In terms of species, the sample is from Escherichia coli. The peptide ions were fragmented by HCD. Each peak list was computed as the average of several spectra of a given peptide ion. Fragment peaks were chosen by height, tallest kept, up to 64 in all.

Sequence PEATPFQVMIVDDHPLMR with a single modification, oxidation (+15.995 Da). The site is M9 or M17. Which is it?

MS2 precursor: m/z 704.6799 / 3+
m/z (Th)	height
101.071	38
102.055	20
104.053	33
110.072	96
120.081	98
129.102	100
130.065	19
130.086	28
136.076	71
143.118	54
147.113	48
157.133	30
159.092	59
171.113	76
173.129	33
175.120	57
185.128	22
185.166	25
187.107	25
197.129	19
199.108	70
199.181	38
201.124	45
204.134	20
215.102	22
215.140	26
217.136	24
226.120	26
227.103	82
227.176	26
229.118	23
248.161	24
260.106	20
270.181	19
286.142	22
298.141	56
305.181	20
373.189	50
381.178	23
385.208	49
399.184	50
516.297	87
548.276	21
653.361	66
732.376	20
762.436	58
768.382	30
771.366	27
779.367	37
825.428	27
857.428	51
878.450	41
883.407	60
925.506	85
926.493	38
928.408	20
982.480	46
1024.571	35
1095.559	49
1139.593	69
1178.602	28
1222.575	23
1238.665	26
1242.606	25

The site is M9: PEATPFQVM(+15.99)IVDDHPLMR. y4 at 516.297, y5 at 653.361 and y7 at 883.407: consistent with M9, not with M17.

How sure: 0.99
Annotated peaks:
101.071: immonium Q
102.055: immonium E
104.053: immonium M
110.072: immonium H
120.081: immonium F
175.120: y1
199.108: a2
227.103: b2
298.141: b3
373.189: PFQ internal
381.178: b4-H2O
399.184: b4
516.297: y4
548.276: y9 2+
653.361: y5
732.376: PFQVM(+15.99)I internal
768.382: y6
771.366: b7
825.428: y14-CH4SO 2+
857.428: y14 2+
883.407: y7
982.480: y8
1095.559: y9
1178.602: y10-CH4SO
1242.606: y10